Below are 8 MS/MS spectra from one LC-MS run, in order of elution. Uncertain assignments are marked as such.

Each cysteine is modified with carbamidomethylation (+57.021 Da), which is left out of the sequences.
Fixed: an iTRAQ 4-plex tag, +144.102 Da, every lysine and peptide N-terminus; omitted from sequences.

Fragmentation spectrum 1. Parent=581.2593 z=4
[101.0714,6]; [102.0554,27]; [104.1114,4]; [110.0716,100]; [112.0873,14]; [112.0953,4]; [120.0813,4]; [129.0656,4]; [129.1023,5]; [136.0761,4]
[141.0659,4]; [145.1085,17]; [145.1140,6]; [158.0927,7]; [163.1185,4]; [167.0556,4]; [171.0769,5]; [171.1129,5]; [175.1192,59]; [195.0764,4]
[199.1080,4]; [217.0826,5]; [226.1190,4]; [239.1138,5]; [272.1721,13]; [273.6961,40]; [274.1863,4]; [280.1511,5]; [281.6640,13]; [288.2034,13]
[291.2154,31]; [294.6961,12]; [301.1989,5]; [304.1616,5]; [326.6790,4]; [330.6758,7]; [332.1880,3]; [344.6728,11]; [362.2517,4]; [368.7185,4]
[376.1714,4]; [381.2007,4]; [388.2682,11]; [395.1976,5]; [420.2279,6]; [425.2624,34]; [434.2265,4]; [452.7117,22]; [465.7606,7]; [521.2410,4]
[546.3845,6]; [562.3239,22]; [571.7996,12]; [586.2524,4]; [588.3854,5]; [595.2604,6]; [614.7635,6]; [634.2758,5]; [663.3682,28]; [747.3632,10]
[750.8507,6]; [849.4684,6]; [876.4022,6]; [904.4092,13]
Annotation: imm. E at 102.0554 | imm. H at 110.0716 | imm. R-17 at 112.0873 | cleaved tag at 145.1085 | y1-17 at 158.0927 | y1 at 175.1192 | internal DT at 217.0826 | internal TH at 239.1138 | b3^2 at 280.1511 | y4^2 at 281.6640 | y2 at 288.2034 | y5^2 at 332.1880 | b4^2 at 344.6728 | internal THH at 376.1714 | y3 at 425.2624 | y4 at 562.3239 | b9-98^2 at 595.2604 | y5 at 663.3682 | y7 at 849.4684
Shortlist:
  REEQ[Deamidated]T[Phospho]DTSDGESVTHHIR	65%
  REEQTDTS[Phospho]DGESVTHHIR with an M+1 precursor	10%
  REEQTDT[Phospho]SDGESVTHHIR with an M+1 precursor	5%
  REEQT[Phospho]DTSDGESVTHHIR with an M+1 precursor	5%
Protein match: Guanine nucleotide-binding protein-like 1 (Gnl1, P36916) | Position in protein: 44-61 | Taxon: Mus musculus

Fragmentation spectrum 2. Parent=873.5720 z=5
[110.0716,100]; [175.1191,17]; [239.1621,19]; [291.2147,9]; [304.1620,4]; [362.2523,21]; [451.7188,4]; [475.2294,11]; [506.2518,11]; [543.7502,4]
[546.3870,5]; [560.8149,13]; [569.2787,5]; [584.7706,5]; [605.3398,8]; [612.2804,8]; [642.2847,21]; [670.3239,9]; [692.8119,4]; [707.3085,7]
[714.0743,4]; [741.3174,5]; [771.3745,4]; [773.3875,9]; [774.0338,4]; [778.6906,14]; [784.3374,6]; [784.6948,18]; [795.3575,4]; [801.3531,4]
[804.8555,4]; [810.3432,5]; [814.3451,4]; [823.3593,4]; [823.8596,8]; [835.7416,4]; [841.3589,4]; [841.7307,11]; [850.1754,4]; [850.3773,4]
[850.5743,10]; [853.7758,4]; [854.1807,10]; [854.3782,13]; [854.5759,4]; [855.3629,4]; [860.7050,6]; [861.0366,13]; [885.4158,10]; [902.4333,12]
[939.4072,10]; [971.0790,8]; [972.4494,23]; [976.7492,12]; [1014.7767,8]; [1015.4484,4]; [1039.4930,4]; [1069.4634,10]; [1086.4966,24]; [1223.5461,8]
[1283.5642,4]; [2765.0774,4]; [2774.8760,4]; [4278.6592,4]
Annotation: imm. H at 110.0716 | y1 at 175.1191 | y2 at 304.1620 | b6^2 at 451.7188 | y9^2 at 543.7502 | y4 at 569.2787 | b8^2 at 584.7706 | y10^2 at 612.2804 | b9^2 at 642.2847 | y5 at 670.3239 | b11-98^2 at 741.3174 | y6 at 771.3745 | b5 at 773.3875 | y7 at 885.4158 | b6 at 902.4333 | y8 at 972.4494 | b7 at 1039.4930 | y9-17 at 1069.4634 | y9 at 1086.4966 | y10 at 1223.5461 | b9 at 1283.5642
Shortlist:
  DRVEEEHEDES[Phospho]HAGSEKDDDSFNLHNSNTTHQER with an M+2 precursor	75%
  DRVEEEHEDESHAGS[Phospho]EKDDDSFNLHNSNTTHQER with an M+2 precursor	10%
  DRVEEEHEDESHAGSEKDDDS[Phospho]FNLHNSNTTHQER with an M+2 precursor	5%
The peaks do not settle the modification site.
Protein match: Vasculin (Gpbp1, Q6NXH3) | Position in protein: 308-341 | Taxon: Mus musculus

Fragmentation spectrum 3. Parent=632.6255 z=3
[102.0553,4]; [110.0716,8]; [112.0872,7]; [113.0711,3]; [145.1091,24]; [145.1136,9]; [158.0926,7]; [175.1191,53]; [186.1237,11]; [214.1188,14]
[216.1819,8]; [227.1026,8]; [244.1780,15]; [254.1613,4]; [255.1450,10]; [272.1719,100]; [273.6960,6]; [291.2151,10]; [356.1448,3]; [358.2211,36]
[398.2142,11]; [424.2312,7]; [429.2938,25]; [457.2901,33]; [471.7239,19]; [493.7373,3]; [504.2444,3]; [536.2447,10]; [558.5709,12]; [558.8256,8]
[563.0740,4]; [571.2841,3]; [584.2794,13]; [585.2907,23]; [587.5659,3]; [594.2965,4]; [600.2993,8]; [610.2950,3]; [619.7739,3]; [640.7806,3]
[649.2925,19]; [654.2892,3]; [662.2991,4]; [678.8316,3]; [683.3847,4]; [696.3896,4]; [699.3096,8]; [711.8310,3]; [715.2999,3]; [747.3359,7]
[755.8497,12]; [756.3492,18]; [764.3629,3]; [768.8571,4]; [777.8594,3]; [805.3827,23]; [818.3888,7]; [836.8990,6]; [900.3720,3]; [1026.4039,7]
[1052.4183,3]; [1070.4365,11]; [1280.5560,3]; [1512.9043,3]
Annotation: imm. E at 102.0553 | imm. R-17 at 112.0872 | cleaved tag at 145.1091 | y1-17 at 158.0926 | y1 at 175.1191 | internal NV-28 at 186.1237 | internal NV at 214.1188 | a1 at 216.1819 | internal PE at 227.1026 | b1 at 244.1780 | y2-18 at 254.1613 | y2-17 at 255.1450 | y2 at 272.1719 | internal PEE at 356.1448 | b2 at 358.2211 | a3 at 429.2938 | b3 at 457.2901 | y9-98^2 at 493.7373 | y5-18 at 571.2841 | b10^2 at 654.2892 | b5 at 683.3847 | y14-98^2 at 777.8594
Shortlist:
  VNVPEES[Phospho]RN[Deamidated]GETSPR	75%

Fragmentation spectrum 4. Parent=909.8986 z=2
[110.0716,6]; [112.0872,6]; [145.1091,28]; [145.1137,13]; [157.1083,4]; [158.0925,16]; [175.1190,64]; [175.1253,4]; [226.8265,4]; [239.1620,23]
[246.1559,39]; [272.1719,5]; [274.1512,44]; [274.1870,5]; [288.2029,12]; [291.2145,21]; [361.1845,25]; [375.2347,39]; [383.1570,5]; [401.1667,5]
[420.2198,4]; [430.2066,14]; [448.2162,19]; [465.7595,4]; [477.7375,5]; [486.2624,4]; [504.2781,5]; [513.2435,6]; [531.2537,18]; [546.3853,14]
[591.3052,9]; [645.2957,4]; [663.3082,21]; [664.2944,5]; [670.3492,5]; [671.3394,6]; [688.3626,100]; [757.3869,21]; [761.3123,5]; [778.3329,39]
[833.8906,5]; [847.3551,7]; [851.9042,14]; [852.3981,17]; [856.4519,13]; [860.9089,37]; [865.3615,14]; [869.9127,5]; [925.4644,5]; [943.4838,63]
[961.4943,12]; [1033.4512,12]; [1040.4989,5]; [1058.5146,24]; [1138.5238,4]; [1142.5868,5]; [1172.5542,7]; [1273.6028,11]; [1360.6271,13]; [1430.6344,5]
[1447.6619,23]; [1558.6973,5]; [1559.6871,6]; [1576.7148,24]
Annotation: imm. R-17 at 112.0872 | cleaved tag at 145.1091 | y1-18 at 157.1083 | y1-17 at 158.0925 | y1 at 175.1190 | a1 at 246.1559 | b1 at 274.1512 | y2 at 288.2029 | b2 at 361.1845 | y3 at 375.2347 | internal SPSE at 401.1667 | a3 at 420.2198 | b3-18 at 430.2066 | b3 at 448.2162 | y4-18 at 486.2624 | y4 at 504.2781 | b4-98 at 531.2537 | y5 at 591.3052 | b5-98 at 645.2957 | y6-18 at 670.3492 | y6-17 at 671.3394 | y6 at 688.3626 | y7-18 at 757.3869 | b7-98 at 847.3551 | y8-18 at 856.4519 | parent-98^2 at 860.9089 | y9-18 at 943.4838 | y9 at 961.4943 | b9-98 at 1033.4512 | y10-18 at 1058.5146 | y11-18 at 1172.5542 | y12-98 at 1273.6028 | y13-98 at 1360.6271 | y14-98 at 1447.6619
Shortlist:
  ESST[Phospho]NN[Deamidated]SVSPSESLR	80%
  ESST[Phospho]N[Deamidated]NSVSPSESLR	5%
Protein match: Transducin-like enhancer protein 3 (Tle3, Q08122) | Position in protein: 195-209 | Taxon: Mus musculus

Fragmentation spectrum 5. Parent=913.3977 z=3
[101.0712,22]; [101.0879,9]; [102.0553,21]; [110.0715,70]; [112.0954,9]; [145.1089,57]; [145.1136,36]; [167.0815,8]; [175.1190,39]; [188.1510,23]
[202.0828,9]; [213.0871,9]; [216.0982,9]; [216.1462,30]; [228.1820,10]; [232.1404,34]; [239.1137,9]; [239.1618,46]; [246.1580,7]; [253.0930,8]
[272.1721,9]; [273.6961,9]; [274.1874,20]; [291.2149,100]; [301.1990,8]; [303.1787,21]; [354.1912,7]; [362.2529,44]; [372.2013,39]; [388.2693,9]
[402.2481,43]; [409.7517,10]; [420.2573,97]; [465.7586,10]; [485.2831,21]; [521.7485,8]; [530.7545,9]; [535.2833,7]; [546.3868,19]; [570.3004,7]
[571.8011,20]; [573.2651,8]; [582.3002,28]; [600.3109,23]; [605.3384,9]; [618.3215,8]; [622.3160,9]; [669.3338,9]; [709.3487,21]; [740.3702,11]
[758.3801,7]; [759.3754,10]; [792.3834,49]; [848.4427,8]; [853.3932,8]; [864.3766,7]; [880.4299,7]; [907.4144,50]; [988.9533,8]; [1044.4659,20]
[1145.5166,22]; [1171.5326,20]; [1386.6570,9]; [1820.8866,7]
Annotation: imm. Q at 101.0712 | imm. E at 102.0553 | imm. H at 110.0715 | cleaved tag at 145.1089 | a1 at 188.1510 | b1 at 216.1462 | y1-17 at 274.1874 | y1 at 291.2149 | b2 at 303.1787 | b3-98 at 372.2013 | y2-18 at 402.2481 | y2 at 420.2573 | b4-98 at 485.2831 | y3 at 535.2833 | b5-98 at 600.3109 | y4 at 622.3160 | y5 at 709.3487 | b7-98 at 758.3801 | y6-64 at 792.3834 | y7-64 at 907.4144 | y8-64 at 1044.4659 | y9-64 at 1145.5166 | y11-64 at 1386.6570
Shortlist:
  ASS[Phospho]IDSASNTELQTHDM[Oxidation]SSDEK with an M+1 precursor	50%
  ASSIDS[Phospho]ASNTELQTHDM[Oxidation]SSDEK with an M+1 precursor	40%
The peaks do not settle the modification site.
Protein match: Lipopolysaccharide-responsive and beige-like anchor protein (Lrba, Q9ESE1) | Position in protein: 998-1019 | Taxon: Mus musculus

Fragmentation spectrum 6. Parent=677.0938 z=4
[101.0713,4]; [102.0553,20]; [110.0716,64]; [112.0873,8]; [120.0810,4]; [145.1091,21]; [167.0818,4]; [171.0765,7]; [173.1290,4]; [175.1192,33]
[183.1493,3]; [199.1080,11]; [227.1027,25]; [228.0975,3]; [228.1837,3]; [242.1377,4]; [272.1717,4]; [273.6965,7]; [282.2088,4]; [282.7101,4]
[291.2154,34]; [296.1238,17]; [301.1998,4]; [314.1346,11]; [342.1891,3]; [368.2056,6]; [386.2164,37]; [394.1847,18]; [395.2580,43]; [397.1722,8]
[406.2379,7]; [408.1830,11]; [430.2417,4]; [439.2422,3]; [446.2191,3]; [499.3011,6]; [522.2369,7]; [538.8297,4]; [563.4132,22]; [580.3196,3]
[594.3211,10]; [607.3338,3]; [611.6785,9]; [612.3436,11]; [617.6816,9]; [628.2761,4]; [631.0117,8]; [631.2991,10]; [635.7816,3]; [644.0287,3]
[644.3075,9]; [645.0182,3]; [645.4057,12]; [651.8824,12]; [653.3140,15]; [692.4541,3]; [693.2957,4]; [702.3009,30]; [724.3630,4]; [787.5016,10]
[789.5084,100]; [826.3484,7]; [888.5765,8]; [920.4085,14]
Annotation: imm. E at 102.0553 | imm. H at 110.0716 | cleaved tag at 145.1091 | internal PE-28 at 199.1080 | internal PE at 227.1027 | y2-17^2 at 273.6965 | y2^2 at 282.2088 | y2^2 M+1 at 282.7101 | y1 at 291.2154 | internal PES-18 at 296.1238 | internal PES at 314.1346 | b3-98 at 386.2164 | y4^2 at 395.2580 | b6^2 at 408.1830 | internal PEK at 499.3011 | b8^2 at 522.2369 | y7^2 at 538.8297 | y2 at 563.4132 | b5-98 at 580.3196 | b11-18^2 at 635.7816 | y9^2 at 651.8824 | y3 at 692.4541 | b12-17^2 at 693.2957 | y4 at 789.5084 | y5 at 888.5765
Shortlist:
  ATS[Phospho]PPHLDGTSNPESTVPEKK with an M+1 precursor	80%
  AT[Phospho]SPPHLDGTSNPESTVPEKK with an M+1 precursor	10%
The peaks do not settle the modification site.
Protein match: Protein PML (Pml, Q60953) | Position in protein: 526-546 | Taxon: Mus musculus

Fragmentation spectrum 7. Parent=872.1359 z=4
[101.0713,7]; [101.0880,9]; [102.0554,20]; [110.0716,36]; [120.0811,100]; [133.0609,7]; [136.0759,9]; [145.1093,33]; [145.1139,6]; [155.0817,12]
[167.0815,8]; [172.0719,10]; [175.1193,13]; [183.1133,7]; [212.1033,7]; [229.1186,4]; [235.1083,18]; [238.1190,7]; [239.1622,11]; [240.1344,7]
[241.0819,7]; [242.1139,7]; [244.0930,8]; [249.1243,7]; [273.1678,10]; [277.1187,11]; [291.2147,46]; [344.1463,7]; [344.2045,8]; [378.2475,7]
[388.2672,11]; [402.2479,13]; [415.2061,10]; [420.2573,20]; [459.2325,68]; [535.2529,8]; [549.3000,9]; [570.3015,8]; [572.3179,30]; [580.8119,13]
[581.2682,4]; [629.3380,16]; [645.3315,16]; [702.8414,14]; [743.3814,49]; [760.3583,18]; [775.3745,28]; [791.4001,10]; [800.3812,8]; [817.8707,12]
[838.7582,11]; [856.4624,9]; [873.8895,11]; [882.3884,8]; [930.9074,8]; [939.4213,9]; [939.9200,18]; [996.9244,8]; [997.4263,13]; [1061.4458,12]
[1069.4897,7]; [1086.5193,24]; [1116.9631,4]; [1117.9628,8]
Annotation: imm. Q at 101.0713 | imm. E at 102.0554 | imm. F at 120.0811 | cleaved tag at 145.1093 | internal GN at 172.0719 | internal DI at 229.1186 | internal NE at 244.0930 | internal FE-28 at 249.1243 | b1 at 273.1678 | internal FE at 277.1187 | y1 at 291.2147 | internal LDD at 344.1463 | b2 at 344.2045 | y2-18 at 402.2479 | y2 at 420.2573 | b3 at 459.2325 | y3 at 549.3000 | b4 at 572.3179 | y8^2 at 580.8119 | b5 at 629.3380 | y9^2 at 645.3315 | y10^2 at 702.8414 | b6 at 743.3814 | y11^2 at 760.3583 | y5 at 791.4001 | y12^2 at 817.8707 | b7 at 856.4624 | y13^2 at 882.3884 | y14-17^2 at 930.9074 | y14^2 at 939.4213 | y14^2 M+1 at 939.9200 | y15^2 at 996.9244 | y15^2 M+1 at 997.4263 | y16^2 at 1061.4458 | b9-17 at 1069.4897 | b9 at 1086.5193 | y17-18^2 at 1116.9631
Shortlist:
  QADIGNLDDFEEDNEDDDENRVNQEEK with an M+2 precursor	95%
Modified residues: only the fixed ones | Chemical formula: C135[13C]6H215N39[15N]2O62 | Share of listed intensity explained: 71% | Cleavages seen: 21 of 26 | Protein match: EH domain-binding protein 1 (Ehbp1, Q69ZW3) | Position in protein: 180-206 | Taxon: Mus musculus

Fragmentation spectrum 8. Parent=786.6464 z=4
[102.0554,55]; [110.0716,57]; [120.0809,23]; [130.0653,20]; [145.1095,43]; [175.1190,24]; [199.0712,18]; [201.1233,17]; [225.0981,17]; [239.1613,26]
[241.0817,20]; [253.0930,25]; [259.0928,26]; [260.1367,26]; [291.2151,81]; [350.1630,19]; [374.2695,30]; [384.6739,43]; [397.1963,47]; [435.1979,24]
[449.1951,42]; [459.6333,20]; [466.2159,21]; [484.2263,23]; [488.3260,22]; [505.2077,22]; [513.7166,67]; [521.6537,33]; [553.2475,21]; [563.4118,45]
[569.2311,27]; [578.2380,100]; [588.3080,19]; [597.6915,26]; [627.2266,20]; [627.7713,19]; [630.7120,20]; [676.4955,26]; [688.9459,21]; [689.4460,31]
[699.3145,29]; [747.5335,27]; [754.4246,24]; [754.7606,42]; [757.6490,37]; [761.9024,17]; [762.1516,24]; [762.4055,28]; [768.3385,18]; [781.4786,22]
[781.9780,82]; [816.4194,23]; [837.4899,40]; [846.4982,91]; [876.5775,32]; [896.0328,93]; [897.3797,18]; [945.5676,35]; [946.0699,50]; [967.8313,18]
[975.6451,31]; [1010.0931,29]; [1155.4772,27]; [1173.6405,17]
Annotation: imm. E at 102.0554 | imm. H at 110.0716 | cleaved tag at 145.1095 | internal HS at 225.0981 | internal EE-18 at 241.0817 | internal EE at 259.0928 | b1 at 260.1367 | y1 at 291.2151 | b5^2 at 350.1630 | y4^2 at 374.2695 | b6-98^2 at 384.6739 | b2 at 397.1963 | b7-98^2 at 449.1951 | y8^3 at 459.6333 | b3-18 at 466.2159 | b3 at 484.2263 | y6^2 at 488.3260 | b8-98^2 at 513.7166 | y10^3 at 521.6537 | b4-18 at 553.2475 | y2 at 563.4118 | b9-98^2 at 578.2380 | internal EGEK at 588.3080 | y12^3 at 597.6915 | b9^2 at 627.2266 | b10-98^2 at 627.7713 | y13^3 at 630.7120 | y3 at 676.4955 | y8^2 at 688.9459 | y8^2 M+1 at 689.4460 | b5 at 699.3145 | y4 at 747.5335 | parent-98^4 at 761.9024 | parent-98^4 M+1 at 762.1516 | parent-98^4 M+2 at 762.4055 | b6-98 at 768.3385 | y10^2 at 781.9780 | y11-18^2 at 837.4899 | y11^2 at 846.4982 | y5 at 876.5775 | y12^2 at 896.0328 | b7-98 at 897.3797 | y13^2 at 945.5676 | y13^2 M+1 at 946.0699 | y6 at 975.6451 | y14^2 at 1010.0931 | b9-98 at 1155.4772 | y17-98^2 at 1173.6405
Shortlist:
  DHSSQS[Phospho]EEEVVEGEKEVEALKK with an M+1 precursor	98%
Modified residues: phosphorylation on S6 | Chemical formula: C119[13C]12H217N32[15N]4O50P | Share of listed intensity explained: 82% | Cleavages seen: 16 of 21 | Protein match: BCL2/adenovirus E1B 19 kDa protein-interacting protein 3-like (Bnip3l, Q9Z2F7) | Position in protein: 114-135 | Taxon: Mus musculus

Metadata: The biological material was derived from Mus musculus. Sample conditions: material: primary astrocytes; extract: singly phosphorylated peptides; fraction: 2. The digest was prepared with trypsin. Note that the instrument was Q Exactive.